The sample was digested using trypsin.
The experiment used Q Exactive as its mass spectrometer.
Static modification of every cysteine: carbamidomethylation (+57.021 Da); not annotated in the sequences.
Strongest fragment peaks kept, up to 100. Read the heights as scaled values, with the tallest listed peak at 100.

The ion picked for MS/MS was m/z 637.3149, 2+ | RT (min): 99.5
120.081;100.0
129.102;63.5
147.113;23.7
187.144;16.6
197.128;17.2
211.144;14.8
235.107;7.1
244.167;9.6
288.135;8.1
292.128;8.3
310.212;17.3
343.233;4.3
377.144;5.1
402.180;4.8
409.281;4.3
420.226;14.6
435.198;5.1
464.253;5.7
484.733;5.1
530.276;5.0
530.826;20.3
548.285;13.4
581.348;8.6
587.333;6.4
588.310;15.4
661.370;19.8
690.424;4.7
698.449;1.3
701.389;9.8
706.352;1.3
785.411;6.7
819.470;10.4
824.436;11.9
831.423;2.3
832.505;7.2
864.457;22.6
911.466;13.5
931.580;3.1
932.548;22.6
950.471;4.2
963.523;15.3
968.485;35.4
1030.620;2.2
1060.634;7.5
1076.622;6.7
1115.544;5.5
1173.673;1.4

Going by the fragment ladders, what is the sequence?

With m/z 637.3149 and charge 2+, the precursor has a neutral mass of 1272.615 Da.

Reading from the C-terminal end, the y series starts at water plus a proton (19.018):
y1 147.113: +128.095 = K
y3 420.226: +273.113 = maybe C(+57.02) + L/I, or S + W; order not shown
y4 548.285: +128.059 = Q
y5 661.370: +113.085 = L/I
y6 824.436: +163.066 = Y
y7 911.466: +87.030 = S
y8 968.485: +57.019 = G
y9 1115.544: +147.059 = F
From the last y ion to the whole peptide (MH+): 158.08 = maybe A + S, or G + T; order not shown

Combined: <gap 158.08>FGSYLQ<gap 273.113>K. These steps give only the mass of each gap. Each L may be isoleucine.

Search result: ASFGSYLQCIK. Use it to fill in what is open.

AS accounts for the 158.08 gap (calc. 158.069).
C[+57.0215]I accounts for the 273.113 gap (calc. 273.115).
Its calculated mass is 1272.617 Da, and the precursor gives 1272.615.

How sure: 0.99
Fragment assignments:
  120.08 immonium F
  129.10 y1-H2O
  147.11 y1
  235.11 int SF
  288.14 b3-H2O
  292.13 int SFG
  402.18 int LQC
  420.23 y3
  530.28 y4-H2O
  548.29 y4
  661.37 y5
  824.44 y6
  911.47 y7
  950.47 y8-H2O
  968.49 y8
  1115.54 y9
Probably mixed in: LTKLELLSMVK (2+), giving b3 343.23, y4 464.25, y6 690.42, b6 698.45, y8 932.55